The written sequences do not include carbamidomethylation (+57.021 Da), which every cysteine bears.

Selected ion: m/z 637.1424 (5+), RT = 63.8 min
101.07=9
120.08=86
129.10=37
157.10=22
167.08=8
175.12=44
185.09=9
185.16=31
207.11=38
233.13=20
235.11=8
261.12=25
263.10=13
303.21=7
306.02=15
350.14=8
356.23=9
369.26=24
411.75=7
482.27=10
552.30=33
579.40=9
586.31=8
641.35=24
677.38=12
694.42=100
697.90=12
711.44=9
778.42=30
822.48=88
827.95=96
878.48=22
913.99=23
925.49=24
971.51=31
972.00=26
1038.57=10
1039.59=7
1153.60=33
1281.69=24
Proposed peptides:
#1 VIRPLDQPSSFDATPYIKDLFTCTIKR [high, 99%]
PTMs: only the fixed ones | Precursor error: +3.6 ppm | Intensity explained: 89% | Protein match: Cullin-associated NEDD8-dissociated protein 1 (CAND1, Q86VP6) | Protein positions: 549-575 | Organism: Homo sapiens | Observed mass: 3180.676 Da | Order not fixed by the main ion series: V1-R3, P4-L5, P8-F11, P15-Y16, C23-I25
Peak assignments: b_6 at 694.42; y_13^2 at 827.95; b_7 at 822.48; imm. F at 120.08; y_1 at 175.12; int(SF-28) at 207.11; y_13^3 at 552.30; y_9 at 1153.60; y_16^2 at 971.51; a_2 at 185.16; y_6 at 778.42; int(PY) at 261.12; y_10 at 1281.69; y_7 at 925.49; b_3 at 369.26; y_10^2 at 641.35; y_15^2 at 913.99; int(PS-28) at 157.10; y_14^2 at 878.48; int(PY-28) at 233.13; int(FD) at 263.10; y_5 at 677.38; y_11^2 at 697.90; int(RPLD) at 482.27; y_8 at 1038.57; imm. Q at 101.07; int(PS) at 185.09; b_5 at 579.40; int(SF) at 235.11; int(SFD) at 350.14; int(PS-18) at 167.08; b_7^2 at 411.75; y_2 at 303.21

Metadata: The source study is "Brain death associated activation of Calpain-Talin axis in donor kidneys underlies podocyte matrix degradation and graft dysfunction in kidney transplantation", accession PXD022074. Species sampled: Homo sapiens. Sample details: run type: fraction series; material: kidney cortex biopsy, pooled; fraction: gel slice 06. Proteins were proteolysed with trypsin. Spectrometer: Q Exactive HF.